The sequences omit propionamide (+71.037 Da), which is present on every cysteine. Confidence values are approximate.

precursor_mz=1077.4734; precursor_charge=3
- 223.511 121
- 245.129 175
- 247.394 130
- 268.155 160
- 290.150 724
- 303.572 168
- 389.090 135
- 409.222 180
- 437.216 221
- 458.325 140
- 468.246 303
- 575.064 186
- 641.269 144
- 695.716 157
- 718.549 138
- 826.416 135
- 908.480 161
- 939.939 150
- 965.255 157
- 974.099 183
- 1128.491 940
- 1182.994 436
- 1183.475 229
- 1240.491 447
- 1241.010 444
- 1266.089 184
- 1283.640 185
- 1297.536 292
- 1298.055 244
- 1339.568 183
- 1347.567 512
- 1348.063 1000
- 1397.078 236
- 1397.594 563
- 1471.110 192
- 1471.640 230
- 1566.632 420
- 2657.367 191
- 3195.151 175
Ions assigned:
y4	468.246
y10	1128.491
y20 2+	1183.475
y21 2+ +D	1241.010
y22 2+ +L	1297.536
y23 2+ +T	1348.063
y24 2+ +V	1397.594
y25 2+ +F	1471.110
b3 +AAF	290.150
b4 +F	437.216
y23-NH3 2+	1339.568
a4	409.222
Shortlist:
- AAFFVTLDETEQ[Deamidated]GYREEDPETSMDSYAK (favoured, 70%)
- something unlisted (outside chance, 30%)
Observed mass: 3229.398 Da

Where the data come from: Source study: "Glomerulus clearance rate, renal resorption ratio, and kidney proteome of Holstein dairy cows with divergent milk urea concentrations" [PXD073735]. The specimen is from Bos taurus. Experimental condition: strain: German Holstein; material: kidney cortex and medulla; medium: total mixed ration, 15% crude protein. The enzyme used for digestion was trypsin. Analysis was carried out on Q Exactive HF.